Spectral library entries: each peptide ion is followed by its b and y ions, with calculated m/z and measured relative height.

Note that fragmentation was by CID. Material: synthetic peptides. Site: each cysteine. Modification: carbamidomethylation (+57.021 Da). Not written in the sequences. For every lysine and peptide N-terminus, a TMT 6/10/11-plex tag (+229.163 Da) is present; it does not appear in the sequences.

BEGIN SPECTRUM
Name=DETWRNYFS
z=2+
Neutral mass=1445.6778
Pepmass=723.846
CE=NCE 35
253.12: 3 "y(2)"
345.20: 36 "b(1)"
416.18: 1 "y(3)"
459.24: 31 "b(5)^2+"
474.24: 29 "b(2)"
487.23: 1 "y(7)^2+"
516.26: 33 "b(6)^2+"
530.22: 1 "y(4)"
551.75: 1 "y(8)^2+"
575.29: 26 "b(3)"
597.79: 57 "b(7)^2+"
671.32: 100 "b(8)^2+"
686.33: 21 "y(5)"
761.37: 19 "b(4)"
872.40: 12 "y(6)"
917.47: 6 "b(5)"
973.45: 30 "y(7)"
1031.51: 2 "b(6)"
1102.50: 34 "y(8)"
1194.57: 5 "b(7)"
END SPECTRUM

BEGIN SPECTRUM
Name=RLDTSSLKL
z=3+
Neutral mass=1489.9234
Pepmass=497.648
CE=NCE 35
193.64: 4 "b(1)^2+"
250.18: 1 "b(2)^2+"
307.69: 100 "b(3)^2+"
358.22: 4 "b(4)^2+"
386.27: 3 "b(1)"
401.73: 5 "b(5)^2+"
439.28: 1 "y(6)^2+"
445.25: 10 "b(6)^2+"
489.36: 17 "y(2)"
501.79: 3 "b(7)^2+"
602.44: 9 "y(3)"
614.38: 2 "b(3)"
680.42: 4 "b(8)^2+"
689.48: 6 "y(4)"
776.51: 4 "y(5)"
877.56: 25 "y(6)"
889.49: 1 "b(6)"
END SPECTRUM

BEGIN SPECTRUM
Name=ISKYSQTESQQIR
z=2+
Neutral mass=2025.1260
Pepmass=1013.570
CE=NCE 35
343.25: 11 "b(1)"
416.26: 5 "y(3)"
430.29: 6 "b(2)"
431.22: 2 "y(7)^2+"
544.32: 4 "y(4)"
583.35: 5 "b(6)^2+"
620.30: 2 "y(10)^2+"
631.35: 75 "y(5)"
633.88: 7 "b(7)^2+"
698.40: 21 "b(8)^2+"
741.91: 9 "b(9)^2+"
760.39: 14 "y(6)"
787.54: 29 "b(3)"
798.93: 16 "y(11)^2+"
805.94: 31 "b(10)^2+"
842.45: 69 "y(12)^2+"
861.44: 42 "y(7)"
869.97: 100 "b(11)^2+"
926.51: 50 "b(12)^2+"
950.61: 34 "b(4)"
989.50: 20 "y(8)"
1037.64: 10 "b(5)"
1076.53: 42 "y(9)"
1165.70: 20 "b(6)"
1239.60: 39 "y(10)"
1266.75: 9 "b(7)"
1395.79: 52 "b(8)"
1482.82: 5 "b(9)"
1596.85: 5 "y(11)"
1610.88: 8 "b(10)"
1683.89: 27 "y(12)"
1738.94: 11 "b(11)"
1852.02: 24 "b(12)"
END SPECTRUM

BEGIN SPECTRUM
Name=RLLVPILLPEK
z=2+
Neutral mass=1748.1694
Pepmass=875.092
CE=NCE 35
376.28: 37 "y(1)"
386.27: 8 "b(1)"
404.78: 2 "b(5)^2+"
461.33: 1 "b(6)^2+"
471.32: 1 "y(6)^2+"
499.36: 2 "b(2)"
505.32: 4 "y(2)"
517.87: 3 "b(7)^2+"
519.84: 1 "y(7)^2+"
574.41: 4 "b(8)^2+"
602.37: 100 "y(3)"
612.44: 8 "b(3)"
622.94: 2 "b(9)^2+"
625.92: 2 "y(9)^2+"
682.46: 1 "y(10)^2+"
687.46: 5 "b(10)^2+"
711.51: 30 "b(4)"
715.46: 25 "y(4)"
808.56: 1 "b(5)"
828.54: 15 "y(5)"
921.64: 10 "b(6)"
941.62: 2 "y(6)"
1034.73: 22 "b(7)"
1038.68: 53 "y(7)"
1137.74: 8 "y(8)"
1147.81: 68 "b(8)"
1250.83: 5 "y(9)"
1363.91: 8 "y(10)"
1373.91: 28 "b(10)"
END SPECTRUM

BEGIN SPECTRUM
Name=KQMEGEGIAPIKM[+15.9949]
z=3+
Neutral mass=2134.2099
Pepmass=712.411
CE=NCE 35
367.23: 15 "y(4)^2+"
423.77: 8 "b(3)^2+"
459.29: 15 "y(6)^2+"
488.29: 38 "b(4)^2+"
516.80: 15 "b(5)^2+"
523.31: 8 "y(2)"
580.83: 46 "y(9)^2+"
609.83: 77 "b(7)^2+"
666.37: 100 "b(8)^2+"
701.89: 62 "b(9)^2+"
715.49: 8 "b(2)"
733.45: 69 "y(4)"
804.49: 31 "y(5)"
806.96: 8 "b(11)^2+"
974.59: 15 "y(7)"
975.57: 8 "b(4)"
1161.63: 8 "b(6)"
1331.74: 8 "b(8)"
1402.78: 15 "b(9)"
END SPECTRUM

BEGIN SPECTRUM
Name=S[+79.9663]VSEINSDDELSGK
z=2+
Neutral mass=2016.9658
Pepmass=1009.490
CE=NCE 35
376.28: 36 "y(1)"
397.17: 11 "b(1)"
433.30: 17 "y(2)"
496.24: 5 "b(2)"
520.33: 26 "y(3)"
540.27: 3 "y(8)^2+"
583.27: 5 "b(3)"
597.30: 1 "y(9)^2+"
633.41: 28 "y(4)"
712.31: 19 "b(4)"
718.36: 6 "y(11)^2+"
762.46: 92 "y(5)"
811.41: 8 "y(13)^2+"
825.40: 36 "b(5)"
877.48: 100 "y(6)"
939.44: 29 "b(6)"
992.51: 66 "y(7)"
1026.47: 8 "b(7)"
1079.54: 34 "y(8)"
1141.50: 39 "b(8)"
1193.58: 73 "y(9)"
1256.52: 32 "b(9)"
1306.67: 59 "y(10)"
1385.57: 12 "b(10)"
1435.71: 20 "y(11)"
1498.65: 10 "b(11)"
1522.74: 28 "y(12)"
1585.68: 3 "b(12)"
1621.81: 18 "y(13)"
1642.70: 10 "b(13)"
END SPECTRUM